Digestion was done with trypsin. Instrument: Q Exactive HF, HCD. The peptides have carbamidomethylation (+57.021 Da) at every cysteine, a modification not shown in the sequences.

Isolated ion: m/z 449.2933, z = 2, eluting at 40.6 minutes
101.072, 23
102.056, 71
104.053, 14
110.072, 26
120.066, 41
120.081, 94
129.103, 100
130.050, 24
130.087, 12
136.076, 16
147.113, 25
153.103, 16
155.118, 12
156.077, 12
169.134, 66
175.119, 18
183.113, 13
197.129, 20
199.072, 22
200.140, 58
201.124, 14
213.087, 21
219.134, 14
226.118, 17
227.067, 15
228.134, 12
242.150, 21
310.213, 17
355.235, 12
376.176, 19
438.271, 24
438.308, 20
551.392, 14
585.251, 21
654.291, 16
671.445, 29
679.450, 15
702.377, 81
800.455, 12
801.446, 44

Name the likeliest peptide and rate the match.
1. KLPVLQVT, confident

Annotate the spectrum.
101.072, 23 Imm-Q
102.056, 71 y1-H2O
104.053, 14 unknown
110.072, 26 unknown
120.066, 41 y1
120.081, 94 unknown
129.103, 100 unknown
130.050, 24 unknown
130.087, 12 unknown
136.076, 16 unknown
147.113, 25 unknown
153.103, 16 unknown
155.118, 12 unknown
156.077, 12 unknown
169.134, 66 unknown
175.119, 18 unknown
183.113, 13 unknown
197.129, 20 unknown
199.072, 22 unknown
200.140, 58 unknown
201.124, 14 y2-H2O
213.087, 21 unknown
219.134, 14 y2
226.118, 17 unknown
227.067, 15 unknown
228.134, 12 unknown
242.150, 21 unknown
310.213, 17 unknown
355.235, 12 unknown
376.176, 19 unknown
438.271, 24 unknown
438.308, 20 b4
551.392, 14 b5
585.251, 21 unknown
654.291, 16 unknown
671.445, 29 unknown
679.450, 15 b6
702.377, 81 unknown
800.455, 12 unknown
801.446, 44 unknown

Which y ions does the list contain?
y1 and y2.

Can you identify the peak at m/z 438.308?
The peak at m/z 438.308 is b4: the first 4 residues (KLPV), charge 1+.

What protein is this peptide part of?
Nucleolin-like (LOC116289661, A0A6P8HIJ3, Actinia tenebrosa), residues 168 to 175.